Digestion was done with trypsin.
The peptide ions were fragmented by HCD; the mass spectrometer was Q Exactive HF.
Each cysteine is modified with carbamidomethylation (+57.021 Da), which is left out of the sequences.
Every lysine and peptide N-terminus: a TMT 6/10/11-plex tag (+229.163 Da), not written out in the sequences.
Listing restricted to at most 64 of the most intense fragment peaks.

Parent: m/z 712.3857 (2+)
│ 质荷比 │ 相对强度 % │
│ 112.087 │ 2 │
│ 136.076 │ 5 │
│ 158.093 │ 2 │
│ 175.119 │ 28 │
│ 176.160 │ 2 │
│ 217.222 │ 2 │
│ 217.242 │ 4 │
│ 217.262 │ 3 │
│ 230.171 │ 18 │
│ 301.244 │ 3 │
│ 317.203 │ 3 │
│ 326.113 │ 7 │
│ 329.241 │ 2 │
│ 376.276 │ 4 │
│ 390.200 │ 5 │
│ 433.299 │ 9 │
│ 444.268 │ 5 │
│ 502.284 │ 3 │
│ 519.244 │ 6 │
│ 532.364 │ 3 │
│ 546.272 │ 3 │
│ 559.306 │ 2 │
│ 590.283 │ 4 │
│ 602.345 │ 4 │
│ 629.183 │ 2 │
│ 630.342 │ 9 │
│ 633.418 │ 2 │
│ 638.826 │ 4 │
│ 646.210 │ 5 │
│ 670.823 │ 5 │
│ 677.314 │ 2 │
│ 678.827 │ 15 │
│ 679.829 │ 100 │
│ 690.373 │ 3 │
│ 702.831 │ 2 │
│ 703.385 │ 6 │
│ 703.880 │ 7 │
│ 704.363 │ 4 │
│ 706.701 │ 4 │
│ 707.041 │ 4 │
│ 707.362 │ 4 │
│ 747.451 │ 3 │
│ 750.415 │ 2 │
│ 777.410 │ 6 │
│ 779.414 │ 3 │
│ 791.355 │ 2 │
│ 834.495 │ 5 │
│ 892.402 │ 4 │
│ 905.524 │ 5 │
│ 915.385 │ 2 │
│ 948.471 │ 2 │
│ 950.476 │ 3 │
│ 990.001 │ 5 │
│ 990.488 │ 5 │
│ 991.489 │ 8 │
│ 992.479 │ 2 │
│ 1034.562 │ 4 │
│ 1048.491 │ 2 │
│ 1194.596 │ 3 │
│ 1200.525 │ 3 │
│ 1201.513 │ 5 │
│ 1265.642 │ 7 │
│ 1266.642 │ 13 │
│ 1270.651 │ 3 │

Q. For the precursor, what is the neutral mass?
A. 1422.757 Da [(m/z − 1.00728) × 2].

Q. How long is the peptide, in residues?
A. It contains 9 residues.

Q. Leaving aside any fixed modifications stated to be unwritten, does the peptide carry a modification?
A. No.

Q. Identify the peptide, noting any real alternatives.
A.
- CEASNTVGK [99%]

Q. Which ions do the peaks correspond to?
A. y1 376.28, y2 433.30, y3 532.36, y4 633.42, y5 747.45, y6 834.50, y7 905.52, y8 1034.56, b1 390.20, b2 519.24, b3 590.28, b4 677.31, b5 791.36, b6 892.40, b8 1048.49, y7-H2O++ 444.27, p-H2O++ 703.39, p-NH3++ 703.88, intact tag 230.17

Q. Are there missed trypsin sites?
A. Missed sites: 0.